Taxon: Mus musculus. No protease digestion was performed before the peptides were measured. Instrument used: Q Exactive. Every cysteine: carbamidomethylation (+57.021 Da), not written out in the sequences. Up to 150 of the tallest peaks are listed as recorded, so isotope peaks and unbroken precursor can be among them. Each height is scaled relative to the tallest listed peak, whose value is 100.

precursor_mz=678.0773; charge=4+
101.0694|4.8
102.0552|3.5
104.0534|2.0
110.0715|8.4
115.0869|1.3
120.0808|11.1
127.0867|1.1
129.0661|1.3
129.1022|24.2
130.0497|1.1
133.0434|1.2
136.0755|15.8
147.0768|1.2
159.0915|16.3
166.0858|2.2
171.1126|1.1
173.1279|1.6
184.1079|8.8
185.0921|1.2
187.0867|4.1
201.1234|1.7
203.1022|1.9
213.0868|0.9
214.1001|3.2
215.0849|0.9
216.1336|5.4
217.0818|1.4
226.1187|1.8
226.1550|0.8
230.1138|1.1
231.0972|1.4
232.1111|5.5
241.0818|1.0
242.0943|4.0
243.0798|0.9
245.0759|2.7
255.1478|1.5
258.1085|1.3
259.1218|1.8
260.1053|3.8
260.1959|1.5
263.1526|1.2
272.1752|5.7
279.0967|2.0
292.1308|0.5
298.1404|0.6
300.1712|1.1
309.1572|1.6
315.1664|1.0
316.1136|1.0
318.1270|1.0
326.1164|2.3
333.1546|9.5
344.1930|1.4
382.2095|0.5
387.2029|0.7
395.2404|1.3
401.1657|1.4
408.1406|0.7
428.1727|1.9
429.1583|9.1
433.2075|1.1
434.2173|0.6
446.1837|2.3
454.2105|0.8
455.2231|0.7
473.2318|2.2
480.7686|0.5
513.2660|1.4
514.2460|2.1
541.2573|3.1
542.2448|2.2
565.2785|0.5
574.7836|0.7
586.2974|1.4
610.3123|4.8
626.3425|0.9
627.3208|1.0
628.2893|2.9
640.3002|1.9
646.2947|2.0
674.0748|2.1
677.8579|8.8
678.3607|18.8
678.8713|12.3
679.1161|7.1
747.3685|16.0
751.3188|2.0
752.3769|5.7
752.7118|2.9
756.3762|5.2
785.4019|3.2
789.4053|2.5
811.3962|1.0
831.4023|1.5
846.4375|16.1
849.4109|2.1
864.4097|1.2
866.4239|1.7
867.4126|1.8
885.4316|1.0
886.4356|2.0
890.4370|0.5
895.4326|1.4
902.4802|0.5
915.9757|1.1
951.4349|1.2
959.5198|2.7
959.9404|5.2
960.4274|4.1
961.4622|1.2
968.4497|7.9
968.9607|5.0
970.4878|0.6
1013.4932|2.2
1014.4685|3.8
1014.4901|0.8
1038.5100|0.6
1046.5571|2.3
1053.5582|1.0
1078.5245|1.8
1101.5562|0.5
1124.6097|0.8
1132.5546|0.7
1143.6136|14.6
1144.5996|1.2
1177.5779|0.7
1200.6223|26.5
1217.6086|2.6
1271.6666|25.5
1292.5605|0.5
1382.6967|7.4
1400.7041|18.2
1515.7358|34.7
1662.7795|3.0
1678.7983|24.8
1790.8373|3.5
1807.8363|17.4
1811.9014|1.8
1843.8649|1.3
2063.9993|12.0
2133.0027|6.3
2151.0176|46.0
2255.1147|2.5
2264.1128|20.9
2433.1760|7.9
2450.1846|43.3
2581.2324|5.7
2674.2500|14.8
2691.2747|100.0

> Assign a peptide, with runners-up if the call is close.
QMWISKQEYDEAGPSIVHRKCF, near certain

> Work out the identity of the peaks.
m/z 101.0694: a1
m/z 102.0552: immonium E
m/z 104.0534: immonium M
m/z 110.0715: immonium H
m/z 120.0808: immonium F
m/z 129.0661: internal AG
m/z 133.0434: immonium C(cam)
m/z 136.0755: immonium Y
m/z 159.0915: immonium W
m/z 166.0858: y1
m/z 173.1279: internal IS-28
m/z 185.0921: internal PS
m/z 201.1234: internal IS
m/z 216.1336: internal SK
m/z 217.0818: internal DE-28
m/z 226.1187: internal AGP
m/z 230.1138: internal QE-28
m/z 232.1111: a2
m/z 242.0943: b2-18
m/z 243.0798: b2-17
m/z 245.0759: internal DE
m/z 258.1085: internal QE
m/z 260.1053: b2
m/z 272.1752: internal WI-28
m/z 279.0967: internal YD
m/z 300.1712: internal WI
m/z 316.1136: internal DEA
m/z 318.1270: internal MW
m/z 326.1164: y2
m/z 344.1930: internal SKQ
m/z 387.2029: internal WIS
m/z 408.1406: internal EYD
m/z 428.1727: b3-18
m/z 429.1583: b3-17
m/z 446.1837: b3
m/z 454.2105: y3
m/z 473.2318: internal SKQE
m/z 541.2573: b4-18
m/z 542.2448: b4-17
m/z 610.3123: y4
m/z 628.2893: b5-18
m/z 646.2947: b5
m/z 747.3685: y5
m/z 756.3762: b6-18
m/z 846.4375: y6
m/z 885.4316: b7-17
m/z 959.5198: y7
m/z 959.9404: y16-17^2+
m/z 968.4497: y16^2+
m/z 1013.4932: b8-18
m/z 1014.4685: b8-17
m/z 1014.4901: b8-18 M+1
m/z 1046.5571: y8
m/z 1132.5546: y19^2+
m/z 1143.6136: y9
m/z 1200.6223: y10
m/z 1271.6666: y11
m/z 1292.5605: b10-17
m/z 1382.6967: y12-18
m/z 1400.7041: y12
m/z 1515.7358: y13
m/z 1678.7983: y14
m/z 1807.8363: y15
m/z 2063.9993: y17
m/z 2133.0027: y18-18
m/z 2151.0176: y18
m/z 2264.1128: y19
m/z 2433.1760: y20-17
m/z 2450.1846: y20
m/z 2581.2324: y21

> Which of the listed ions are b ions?
b2, b3 and b5.

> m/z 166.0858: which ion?
The peak at m/z 166.0858 belongs to y1, i.e. the last residue (F), charge 1+.

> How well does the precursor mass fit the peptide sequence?
We calculate m/z 678.0783, so the error is -1.4 ppm.

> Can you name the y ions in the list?
y1, y2, y3, y4, y5, y6, y7, y8, y9, y10, y11, y12, y13, y14, y15, y16, y17, y18, y19, y20 and y21.